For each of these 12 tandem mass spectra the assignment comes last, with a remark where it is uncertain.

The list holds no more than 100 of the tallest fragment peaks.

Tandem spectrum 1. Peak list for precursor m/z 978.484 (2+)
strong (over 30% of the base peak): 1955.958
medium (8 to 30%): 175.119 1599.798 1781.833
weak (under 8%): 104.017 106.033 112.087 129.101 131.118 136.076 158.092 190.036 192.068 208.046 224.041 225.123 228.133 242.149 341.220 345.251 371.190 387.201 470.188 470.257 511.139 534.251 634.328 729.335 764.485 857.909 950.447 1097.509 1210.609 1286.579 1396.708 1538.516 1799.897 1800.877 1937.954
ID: unidentified

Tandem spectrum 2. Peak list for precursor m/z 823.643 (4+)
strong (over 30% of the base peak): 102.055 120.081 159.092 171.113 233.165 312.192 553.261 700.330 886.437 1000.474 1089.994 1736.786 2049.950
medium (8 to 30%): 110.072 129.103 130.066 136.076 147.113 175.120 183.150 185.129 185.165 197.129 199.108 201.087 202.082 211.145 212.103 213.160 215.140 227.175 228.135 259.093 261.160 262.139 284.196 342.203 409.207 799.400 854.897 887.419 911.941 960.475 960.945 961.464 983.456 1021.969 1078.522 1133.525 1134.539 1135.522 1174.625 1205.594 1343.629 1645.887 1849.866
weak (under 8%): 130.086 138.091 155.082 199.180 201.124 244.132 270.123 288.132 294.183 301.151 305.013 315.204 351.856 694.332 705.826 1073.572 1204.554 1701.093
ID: LFWTLLSPNGGGEPTGALAEEINSVFGSFDK with a calcium ion in place of two protons (+37.947 Da); the site is not settled
Assignment confidence: 0.40
Other candidates: nothing close
Fragment matches: immonium E 102.055; immonium F 120.081; y1-18 129.103; y1-17 130.086; y1 147.113; immonium W 159.092; internal PT-28 171.113; internal AL 185.129; internal TL-18 197.129; internal PT 199.108; internal LL-28 199.180; internal AE 201.087; internal LS 201.124; internal NS 202.082; internal PN 212.103; internal TL 215.140; internal LL 227.175; internal IN 228.135; a2 233.165; y2-18 244.132; internal EE 259.093; b2 261.160; y2 262.139; internal WT-18 270.123; internal WT 288.132; internal NSV 301.151; y3 409.207; y5 553.261; y6 700.330; y7 799.400; y8 886.437; y9-17 983.456; y9 1000.474; b17 1736.786; b18 1849.866; b20 2049.950

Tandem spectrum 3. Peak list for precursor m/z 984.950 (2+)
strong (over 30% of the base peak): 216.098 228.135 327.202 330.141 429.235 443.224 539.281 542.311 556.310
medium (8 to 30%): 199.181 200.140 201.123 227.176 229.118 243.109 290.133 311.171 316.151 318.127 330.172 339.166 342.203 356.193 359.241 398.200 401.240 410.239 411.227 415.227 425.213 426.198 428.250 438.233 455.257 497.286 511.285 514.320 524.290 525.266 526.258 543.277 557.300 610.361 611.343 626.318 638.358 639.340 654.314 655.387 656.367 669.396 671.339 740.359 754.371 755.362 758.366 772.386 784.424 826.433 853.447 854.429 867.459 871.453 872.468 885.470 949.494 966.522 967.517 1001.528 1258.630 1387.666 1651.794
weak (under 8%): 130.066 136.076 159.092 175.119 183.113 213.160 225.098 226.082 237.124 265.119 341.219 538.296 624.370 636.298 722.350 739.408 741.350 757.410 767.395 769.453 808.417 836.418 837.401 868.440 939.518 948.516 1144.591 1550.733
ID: MWTYENE[+14.0157]EAAIE[+14.0157]DALR
Assignment confidence: 0.15
Other candidates: MWTYENE[+14.0157]E[+14.0157]AAIEDALR (0.10); MWTYENE[+14.0157]EAAIED[+14.0157]ALR (0.10)
Fragment matches (top candidate): immonium Y 136.076; immonium W 159.092; y1 175.119; a2 290.133; b2 318.127; y3 359.241; y7-17 784.424; y9 1001.528; y10 1144.591; y11 1258.630; y12 1387.666; y13 1550.733; y14 1651.794

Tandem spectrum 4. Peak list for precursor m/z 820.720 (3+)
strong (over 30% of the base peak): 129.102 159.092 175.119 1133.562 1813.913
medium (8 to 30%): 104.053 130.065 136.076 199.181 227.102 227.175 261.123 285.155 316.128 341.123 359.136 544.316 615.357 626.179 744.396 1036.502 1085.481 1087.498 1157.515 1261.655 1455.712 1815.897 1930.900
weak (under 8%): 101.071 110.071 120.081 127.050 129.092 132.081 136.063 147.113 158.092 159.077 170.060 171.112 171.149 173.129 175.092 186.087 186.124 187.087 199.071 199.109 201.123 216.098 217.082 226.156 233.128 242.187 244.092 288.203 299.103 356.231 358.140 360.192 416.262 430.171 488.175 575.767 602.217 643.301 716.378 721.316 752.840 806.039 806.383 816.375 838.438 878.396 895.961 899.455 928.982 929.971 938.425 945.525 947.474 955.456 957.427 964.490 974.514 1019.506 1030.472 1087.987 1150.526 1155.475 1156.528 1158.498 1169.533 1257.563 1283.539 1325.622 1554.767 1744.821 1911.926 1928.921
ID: no reliable match

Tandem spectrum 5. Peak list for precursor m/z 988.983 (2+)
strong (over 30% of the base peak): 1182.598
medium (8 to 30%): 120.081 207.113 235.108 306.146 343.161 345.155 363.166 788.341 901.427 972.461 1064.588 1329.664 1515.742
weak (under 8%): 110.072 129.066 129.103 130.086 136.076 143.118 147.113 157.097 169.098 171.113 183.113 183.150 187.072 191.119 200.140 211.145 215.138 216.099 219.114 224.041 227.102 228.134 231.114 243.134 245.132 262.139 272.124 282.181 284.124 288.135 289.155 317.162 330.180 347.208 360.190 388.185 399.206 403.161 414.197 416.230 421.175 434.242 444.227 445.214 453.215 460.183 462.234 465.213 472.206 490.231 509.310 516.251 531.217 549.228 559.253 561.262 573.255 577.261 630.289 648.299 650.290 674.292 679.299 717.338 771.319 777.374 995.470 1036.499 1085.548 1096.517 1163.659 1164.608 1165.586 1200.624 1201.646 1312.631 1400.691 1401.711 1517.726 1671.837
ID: SFAGVDAFPIALNTN[-17.0265]DVDK
Assignment confidence: 0.70
Other candidates: nothing close
Fragment matches: immonium F 120.081; internal AG 129.066; y1-18 129.103; y1-17 130.086; y1 147.113; internal GV 157.097; internal PI-28 183.150; internal DA 187.072; internal FA-28 191.119; internal LN-28 200.140; a2 207.113; internal PI 211.145; internal NT 216.099; internal FA 219.114; internal LN 228.134; b2 235.108; y2 262.139; internal GVD 272.124; internal PIA 282.181; b3-18 288.135; b3 306.146; internal AGVD 343.161; b4-18 345.155; b4 363.166; a5 434.242; b5-18 444.227; b5 462.234; internal PIALN 509.310; b6-18 559.253; y5 573.255; b6 577.261; b7-18 630.289; b7 648.299; y6 674.292; y7-17 771.319; y7 788.341; y8 901.427; y9 972.461; y10 1085.548; y11-17 1165.586; y11 1182.598; y12-17 1312.631; y12 1329.664; y13 1400.691; y14 1515.742; y16 1671.837

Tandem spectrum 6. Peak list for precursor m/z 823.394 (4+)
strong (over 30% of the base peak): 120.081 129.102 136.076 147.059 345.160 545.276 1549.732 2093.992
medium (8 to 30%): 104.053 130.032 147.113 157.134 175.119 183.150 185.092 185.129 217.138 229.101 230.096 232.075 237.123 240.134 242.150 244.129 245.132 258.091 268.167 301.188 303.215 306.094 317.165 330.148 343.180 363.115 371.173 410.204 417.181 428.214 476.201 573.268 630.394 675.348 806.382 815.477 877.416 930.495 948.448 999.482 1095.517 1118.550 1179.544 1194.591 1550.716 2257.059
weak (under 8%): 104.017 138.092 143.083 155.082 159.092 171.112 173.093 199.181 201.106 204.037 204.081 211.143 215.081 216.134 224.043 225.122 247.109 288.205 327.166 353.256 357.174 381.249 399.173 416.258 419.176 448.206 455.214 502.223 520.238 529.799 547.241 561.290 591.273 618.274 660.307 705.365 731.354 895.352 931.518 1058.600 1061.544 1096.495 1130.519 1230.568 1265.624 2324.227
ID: IGC[+71.0371]MIAATTTYPMTSKPE[+14.0157]DVFAAMENERK
Assignment confidence: 0.25
Other candidates: IGC[+71.0371]MIAATTTYPMTSKPED[+14.0157]VFAAMENERK (0.15)
Fragment matches (top candidate): immonium M 104.053; immonium F 120.081; y1-18 129.102; immonium Y 136.076; y1 147.113; b2 171.112; internal AAT 244.129; y2 303.215; a3 317.165; internal PMT 330.148; b3 345.160; internal GC[+71.0371]M 363.115; internal PMTS 417.181; internal C[+71.0371]MI 419.176; a4 448.206; internal PE[+14.0157]DV 455.214; b4 476.201; internal PMTSK 545.276; y5 675.348; b7 731.354; y6 806.382; y7 877.416; y8 948.448; y9 1095.517; y20^2 1179.544; y10 1194.591; y13 1549.732; y18 2093.992; y19 2257.059

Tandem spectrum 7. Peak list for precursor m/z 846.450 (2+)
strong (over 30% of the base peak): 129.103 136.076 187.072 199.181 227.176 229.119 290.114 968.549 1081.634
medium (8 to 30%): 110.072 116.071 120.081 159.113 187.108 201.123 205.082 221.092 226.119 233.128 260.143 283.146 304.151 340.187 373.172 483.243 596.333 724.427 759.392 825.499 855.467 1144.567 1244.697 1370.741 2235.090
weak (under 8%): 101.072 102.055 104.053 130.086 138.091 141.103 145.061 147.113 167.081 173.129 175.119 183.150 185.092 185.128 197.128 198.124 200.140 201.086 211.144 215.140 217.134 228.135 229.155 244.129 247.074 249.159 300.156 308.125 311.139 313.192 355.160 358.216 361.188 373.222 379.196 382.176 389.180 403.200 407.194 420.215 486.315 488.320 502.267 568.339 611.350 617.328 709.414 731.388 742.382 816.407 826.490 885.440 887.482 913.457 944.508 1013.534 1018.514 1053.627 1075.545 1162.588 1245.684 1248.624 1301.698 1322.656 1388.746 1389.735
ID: IIMKPLEE[+14.0157]LYGSVEG
Assignment confidence: 0.85
Other candidates: nothing close
Calculated monoisotopic mass: 1690.8852 Da
Residues whose order the peaks leave open: P5-E7, G11-S12, E14-G15
Fragment matches: immonium E 102.055; immonium M 104.053; immonium Y 136.076; internal GS 145.061; internal SV-28 159.113; internal PL-28 183.150; y2-18 187.072; internal SV 187.108; a2 199.181; internal VE-28 201.123; y2 205.082; internal PL 211.144; internal YG 221.092; internal GSV-18 226.119; b2 227.176; internal VE 229.119; internal GSV 244.129; internal MK 260.143; internal YGS-18 290.114; y3 304.151; internal YGS 308.125; internal PLE 340.187; b3 358.216; y4-18 373.172; internal YGSV 407.194; internal E[+14.0157]LY 420.215; internal PLEE[+14.0157] 483.243; b4 486.315; internal PLEE[+14.0157]L 596.333; internal PLEE[+14.0157]LY 759.392; b7 825.499; b8 968.549; b9 1081.634; b10 1244.697; b12-18 1370.741; b12 1388.746

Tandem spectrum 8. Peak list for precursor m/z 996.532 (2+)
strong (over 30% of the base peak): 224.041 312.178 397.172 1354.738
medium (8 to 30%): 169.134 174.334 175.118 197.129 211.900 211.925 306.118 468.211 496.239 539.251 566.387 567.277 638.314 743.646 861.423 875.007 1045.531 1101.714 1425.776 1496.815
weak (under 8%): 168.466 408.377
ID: D[-18.0106]GEIVAAPVLALSLSFDHR
Assignment confidence: 0.30
Other candidates: DGE[-18.0106]IVAAPVLALSLSFDHR (0.05)
Fragment matches (top candidate): internal PV-28 169.134; y1 175.118; internal PV 197.129; y2 312.178; b4 397.172; b5 496.239; b6 567.277; b7 638.314; y7 861.423; y9 1045.531; y12 1354.738; y13 1425.776; y14 1496.815

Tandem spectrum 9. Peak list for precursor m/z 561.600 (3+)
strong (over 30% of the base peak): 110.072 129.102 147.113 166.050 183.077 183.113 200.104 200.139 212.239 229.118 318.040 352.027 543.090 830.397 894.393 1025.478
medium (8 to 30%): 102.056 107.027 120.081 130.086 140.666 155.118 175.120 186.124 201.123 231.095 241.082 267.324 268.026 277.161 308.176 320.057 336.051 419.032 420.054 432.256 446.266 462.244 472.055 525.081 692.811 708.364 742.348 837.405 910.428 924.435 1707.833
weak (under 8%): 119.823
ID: unassigned

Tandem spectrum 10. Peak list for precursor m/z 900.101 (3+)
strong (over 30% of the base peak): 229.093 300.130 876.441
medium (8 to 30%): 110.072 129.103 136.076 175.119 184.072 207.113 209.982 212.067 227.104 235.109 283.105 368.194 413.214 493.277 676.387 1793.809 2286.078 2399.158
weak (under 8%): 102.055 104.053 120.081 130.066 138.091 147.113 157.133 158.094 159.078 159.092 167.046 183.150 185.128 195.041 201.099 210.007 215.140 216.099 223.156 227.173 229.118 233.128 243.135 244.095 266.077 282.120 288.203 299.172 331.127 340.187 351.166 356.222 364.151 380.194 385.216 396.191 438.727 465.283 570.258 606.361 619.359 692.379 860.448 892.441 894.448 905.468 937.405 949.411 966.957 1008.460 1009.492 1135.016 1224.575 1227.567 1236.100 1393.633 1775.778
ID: NNAILELHPGAGGTESQDW[+31.9898]GSMLLR
Assignment confidence: 0.40
Other candidates: nothing close
Fragment matches: immonium E 102.055; immonium M 104.053; immonium H 110.072; internal AI-28 157.133; y1-17 158.094; internal GT 159.078; immonium W 159.092; y1 175.119; internal AI 185.128; a2 201.099; b2-17 212.067; internal LE-28 215.140; internal SQ 216.099; internal IL 227.173; b2 229.093; internal LE 243.135; internal QD 244.095; b3-18 282.120; b3-17 283.105; y2 288.203; internal NAI 299.172; b3 300.130; internal SQD 331.127; internal ELH 380.194; b4-17 396.191; b4 413.214; y7-18^2 438.727; internal LELH 493.277; y5 619.359; y6 676.387; y7-18 876.441; y7 894.448; y10 1224.575; y17 1793.809; y21 2286.078; y22 2399.158

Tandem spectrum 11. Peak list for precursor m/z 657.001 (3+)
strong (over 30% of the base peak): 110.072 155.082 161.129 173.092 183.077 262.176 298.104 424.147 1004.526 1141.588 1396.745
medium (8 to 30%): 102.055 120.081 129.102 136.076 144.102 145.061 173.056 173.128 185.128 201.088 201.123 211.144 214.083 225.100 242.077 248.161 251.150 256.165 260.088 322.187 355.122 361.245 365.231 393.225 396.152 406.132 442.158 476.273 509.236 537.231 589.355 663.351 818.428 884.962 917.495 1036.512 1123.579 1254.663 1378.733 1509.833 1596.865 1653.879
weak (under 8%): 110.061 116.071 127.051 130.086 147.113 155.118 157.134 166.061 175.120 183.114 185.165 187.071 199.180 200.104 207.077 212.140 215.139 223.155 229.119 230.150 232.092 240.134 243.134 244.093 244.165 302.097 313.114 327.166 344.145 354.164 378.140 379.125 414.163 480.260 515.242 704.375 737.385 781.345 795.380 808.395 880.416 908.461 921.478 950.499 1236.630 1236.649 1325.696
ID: unknown

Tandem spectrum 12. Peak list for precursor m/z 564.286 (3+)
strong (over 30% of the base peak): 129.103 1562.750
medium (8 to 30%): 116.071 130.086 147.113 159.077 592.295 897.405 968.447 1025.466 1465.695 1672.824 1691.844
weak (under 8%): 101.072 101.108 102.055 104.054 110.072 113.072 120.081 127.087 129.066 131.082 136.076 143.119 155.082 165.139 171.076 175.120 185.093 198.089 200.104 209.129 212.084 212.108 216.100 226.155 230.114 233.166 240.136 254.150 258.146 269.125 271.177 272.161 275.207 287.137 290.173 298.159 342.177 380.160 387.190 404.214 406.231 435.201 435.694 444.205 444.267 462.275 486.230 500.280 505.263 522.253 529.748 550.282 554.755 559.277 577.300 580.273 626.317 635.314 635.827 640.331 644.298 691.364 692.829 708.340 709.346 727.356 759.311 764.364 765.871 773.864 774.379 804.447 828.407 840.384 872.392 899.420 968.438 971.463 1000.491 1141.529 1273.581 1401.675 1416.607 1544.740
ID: KPGMSRDDLVSTNE[+14.0157]K
Assignment confidence: 0.90
Other candidates: nothing close
Calculated monoisotopic mass: 1689.8356 Da
Residues whose order the peaks leave open: G3-D8
Fragment matches: a1 101.108; immonium M 104.054; internal PG-28 127.087; y1-18 129.103; y1-17 130.086; y1 147.113; internal PG 155.082; internal TN-18 198.089; b2-17 209.129; internal TN 216.100; b2 226.155; y2-18 272.161; y2 290.173; y3-17 387.190; y3 404.214; b8-18^2 435.201; b8-17^2 435.694; b8^2 444.205; y4 505.263; b10^2 550.282; y5 592.295; b12-18^2 635.314; b6-17 640.331; y6 691.364; b13-17^2 692.829; b14-17^2 764.364; y7 804.447; b9 1000.491; b13 1401.675; y13 1465.695; b14 1544.740; y14 1562.750

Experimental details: organism=Bacillus subtilis subsp. subtilis str. 168. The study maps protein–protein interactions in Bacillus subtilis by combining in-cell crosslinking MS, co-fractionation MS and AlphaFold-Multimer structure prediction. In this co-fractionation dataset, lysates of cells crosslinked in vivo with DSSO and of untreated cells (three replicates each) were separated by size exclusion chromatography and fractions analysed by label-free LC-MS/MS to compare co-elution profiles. enzyme=trypsin. MS instrument: Q Exactive.